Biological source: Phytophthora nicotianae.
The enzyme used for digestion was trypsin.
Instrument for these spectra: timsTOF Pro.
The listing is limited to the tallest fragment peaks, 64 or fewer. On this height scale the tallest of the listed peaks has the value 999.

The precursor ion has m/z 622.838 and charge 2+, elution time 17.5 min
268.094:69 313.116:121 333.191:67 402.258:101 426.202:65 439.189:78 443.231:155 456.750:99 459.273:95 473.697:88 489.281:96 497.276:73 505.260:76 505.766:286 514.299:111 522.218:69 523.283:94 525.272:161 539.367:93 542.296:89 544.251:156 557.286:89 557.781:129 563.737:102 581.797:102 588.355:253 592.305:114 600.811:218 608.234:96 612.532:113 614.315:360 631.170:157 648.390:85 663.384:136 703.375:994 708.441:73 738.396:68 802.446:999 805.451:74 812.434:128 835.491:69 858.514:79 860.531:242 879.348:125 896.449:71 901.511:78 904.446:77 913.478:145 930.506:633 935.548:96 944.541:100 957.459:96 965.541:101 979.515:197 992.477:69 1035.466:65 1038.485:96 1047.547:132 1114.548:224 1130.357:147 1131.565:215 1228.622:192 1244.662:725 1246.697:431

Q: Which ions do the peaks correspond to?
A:
m/z 489.281: y4
m/z 588.355: y5
m/z 703.375: y6
m/z 802.446: y7
m/z 930.506: y8
m/z 1131.565: y10
m/z 443.231: b4
m/z 542.296: b5
m/z 957.459: b9
m/z 913.478: y8-NH3
m/z 456.750: y8-H2O++
m/z 1114.548: y10-NH3
m/z 557.286: y10-H2O++
m/z 557.781: y10-NH3++
m/z 426.202: b4-NH3
m/z 525.272: b5-NH3
m/z 738.396: b7-H2O
m/z 514.299: a5
m/z 614.315: precursor-NH3++
m/z 1244.662: precursor

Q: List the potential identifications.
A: ISNQVDVSNLR
Estimated confidence: almost certain

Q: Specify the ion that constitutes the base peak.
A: m/z 802.446 = y7; the last 7 residues (VDVSNLR), charge 1+.

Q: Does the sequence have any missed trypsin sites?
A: The peptide contains none.

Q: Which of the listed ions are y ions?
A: y4, y5, y6, y7, y8 and y10.

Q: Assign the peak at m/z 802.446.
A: Peak m/z 802.446 -> y7: the last 7 residues (VDVSNLR), charge 1+.